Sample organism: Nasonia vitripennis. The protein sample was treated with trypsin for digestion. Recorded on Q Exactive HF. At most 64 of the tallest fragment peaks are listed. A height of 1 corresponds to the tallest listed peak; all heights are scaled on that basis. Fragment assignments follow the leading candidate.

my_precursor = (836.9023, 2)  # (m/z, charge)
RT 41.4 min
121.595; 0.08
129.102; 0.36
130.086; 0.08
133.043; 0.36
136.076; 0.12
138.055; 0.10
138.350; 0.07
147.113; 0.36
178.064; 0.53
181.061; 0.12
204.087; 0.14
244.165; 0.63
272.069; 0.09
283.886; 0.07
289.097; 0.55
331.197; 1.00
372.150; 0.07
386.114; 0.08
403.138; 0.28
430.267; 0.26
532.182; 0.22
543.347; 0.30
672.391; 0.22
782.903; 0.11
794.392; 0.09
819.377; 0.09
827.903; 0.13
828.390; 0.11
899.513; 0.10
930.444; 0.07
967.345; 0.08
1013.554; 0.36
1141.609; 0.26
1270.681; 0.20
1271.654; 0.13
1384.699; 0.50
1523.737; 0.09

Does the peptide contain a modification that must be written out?
Yes, as follows: carbamidomethylation on C1.

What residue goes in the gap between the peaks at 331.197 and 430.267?
Subtraction gives 99.070, which matches the residue mass of valine (V) (99.068).

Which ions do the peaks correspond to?
y1 +K	147.113
y2 +P	244.165
y3 +S	331.197
y4 +V	430.267
y5 +I	543.347
y6 +E	672.391
y8 +NL	899.513
y9 +N	1013.554
y10 +Q	1141.609
y11 +E	1270.681
y12 +N	1384.699
b2 +C[+57.0215]Q	289.097
b3 +N	403.138
b4 +E	532.182
y1-H2O	129.102
y1-NH3	130.086
b2-NH3	272.069
b3-NH3	386.114
a1	133.043
prec-H2O++	827.903
prec-NH3++	828.390
internal QNE	372.150

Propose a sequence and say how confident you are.
C[+57.0215]QNEQNNLEIVSPK (confident)

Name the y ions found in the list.
y1, y2, y3, y4, y5, y6, y8, y9, y10, y11 and y12.